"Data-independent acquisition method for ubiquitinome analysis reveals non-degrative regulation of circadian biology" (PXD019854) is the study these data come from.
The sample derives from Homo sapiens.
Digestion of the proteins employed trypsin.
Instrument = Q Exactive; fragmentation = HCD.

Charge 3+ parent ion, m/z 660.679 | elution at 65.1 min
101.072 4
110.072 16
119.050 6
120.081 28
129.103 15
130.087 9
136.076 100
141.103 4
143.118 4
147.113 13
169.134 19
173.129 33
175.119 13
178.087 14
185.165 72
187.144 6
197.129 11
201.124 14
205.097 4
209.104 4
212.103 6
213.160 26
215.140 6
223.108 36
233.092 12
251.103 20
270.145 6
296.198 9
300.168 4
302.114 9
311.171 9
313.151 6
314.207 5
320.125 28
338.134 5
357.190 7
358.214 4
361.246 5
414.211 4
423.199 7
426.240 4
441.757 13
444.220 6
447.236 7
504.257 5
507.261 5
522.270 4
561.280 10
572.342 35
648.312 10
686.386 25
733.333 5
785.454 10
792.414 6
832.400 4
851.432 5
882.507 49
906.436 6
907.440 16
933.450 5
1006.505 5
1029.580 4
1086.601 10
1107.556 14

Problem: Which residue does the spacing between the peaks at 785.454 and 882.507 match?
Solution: A gap of 97.053 fits proline (P), residue mass 97.053.

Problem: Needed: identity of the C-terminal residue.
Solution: It is lysine (K).

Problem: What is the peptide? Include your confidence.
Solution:
- YSSLSGGK(+114.04)GFPVNPNTLK (very strong)

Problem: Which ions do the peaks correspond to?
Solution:
y1: 147.113
y3: 361.246
y5: 572.342
y6: 686.386
y7: 785.454
y8: 882.507
y8^2+: 441.757
y9: 1029.580
y10: 1086.601
b2: 251.103
b3: 338.134
y1-H2O: 129.103
y1-NH3: 130.087
b2-H2O: 233.092
b3-H2O: 320.125
b9-H2O: 933.450
a2: 223.108
internal PV-CO: 169.134
internal SL-CO: 173.129
internal TL-CO: 187.144
internal PV: 197.129
internal SL: 201.124
internal GF: 205.097
internal NP: 212.103
internal TL: 215.140
internal GK(+114.04): 300.168
internal PVN: 311.171
internal PNT: 313.151
internal GGK(+114.04): 357.190
internal GGK(+114.04)G: 414.211
internal SGGK(+114.04): 444.220
internal K(+114.04)GF: 447.236
internal GK(+114.04)GF: 504.257
internal PVNPN: 522.270
imm(F): 120.081
imm(Y): 136.076

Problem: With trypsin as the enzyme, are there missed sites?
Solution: None.